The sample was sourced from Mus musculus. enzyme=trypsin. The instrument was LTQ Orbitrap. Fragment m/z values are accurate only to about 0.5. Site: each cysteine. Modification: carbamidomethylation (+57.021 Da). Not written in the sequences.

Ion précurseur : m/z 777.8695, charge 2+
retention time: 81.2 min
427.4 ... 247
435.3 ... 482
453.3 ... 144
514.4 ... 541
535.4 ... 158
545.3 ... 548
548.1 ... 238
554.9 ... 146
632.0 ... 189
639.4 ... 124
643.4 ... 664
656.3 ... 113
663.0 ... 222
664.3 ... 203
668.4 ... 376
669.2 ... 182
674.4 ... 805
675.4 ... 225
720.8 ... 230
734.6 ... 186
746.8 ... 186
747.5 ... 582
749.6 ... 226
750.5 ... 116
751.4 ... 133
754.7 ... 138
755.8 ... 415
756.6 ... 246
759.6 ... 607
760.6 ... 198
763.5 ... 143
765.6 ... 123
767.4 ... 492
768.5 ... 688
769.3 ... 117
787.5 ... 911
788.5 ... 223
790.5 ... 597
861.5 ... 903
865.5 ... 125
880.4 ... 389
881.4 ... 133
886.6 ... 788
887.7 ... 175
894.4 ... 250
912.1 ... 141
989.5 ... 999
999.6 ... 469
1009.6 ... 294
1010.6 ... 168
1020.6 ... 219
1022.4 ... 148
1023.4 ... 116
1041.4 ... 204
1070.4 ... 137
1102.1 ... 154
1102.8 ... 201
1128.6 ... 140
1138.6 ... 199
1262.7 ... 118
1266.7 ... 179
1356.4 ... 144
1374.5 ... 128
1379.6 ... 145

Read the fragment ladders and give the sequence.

The neutral mass calculated from the precursor m/z 777.8695 and charge 2+ is 1553.724 Da.

y series, C-terminal residue first, counted from water plus a proton (19.018):
y 427.4: +408.4 = residues left unassigned
y 514.4: +87.0 = S
y 643.4: +129.0 = E
y 790.5: +147.1 = F
y 861.5: +71.0 = A
y 989.5: +128.0 = K/Q
y 1102.8: +113.3 = L/I
y 1262.7: +159.9 = C(+57.02)
Difference between MH+ and the last y ion: 292.0 = a gap that may be E + Y (this step gives no order)

b series (read from the N-terminus; start 1.007, a proton):
b 453.3: +452.3 = residues left unassigned
b 1041.4: +588.1 = residues left unassigned
b 1128.6: +87.2 = S
b 1374.5: +245.9 = a gap that may be D + M, or F + V, or M(+15.99) + V (this step gives no order)
Step from the final b ion to the whole peptide (MH+ - H2O): 162.2 = residues left unassigned

The steps fix {292.0}CL(K/Q)AFES{245.9}{162.2}, where a mass stands for residues that they leave open. Each L may be isoleucine.

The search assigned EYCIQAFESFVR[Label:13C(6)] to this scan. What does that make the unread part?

292.0: EY, 292.106 by calculation
245.9: FV, 246.137 by calculation
162.2: R[Label:13C(6)], 162.121 by calculation
Whole peptide: calculated 1553.728 Da, measured 1553.724.

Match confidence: 0.99
Fragment ions:
| m/z | ion |
|---|---|
| 427.4 | y3 |
| 435.3 | b3-H2O |
| 453.3 | b3 |
| 514.4 | y4 |
| 632.0 | y10++ |
| 643.4 | y5 |
| 790.5 | y6 |
| 861.5 | y7 |
| 894.4 | b7-H2O |
| 989.5 | y8 |
| 1041.4 | b8 |
| 1102.8 | y9 |
| 1128.6 | b9 |
| 1262.7 | y10 |
| 1374.5 | b11 |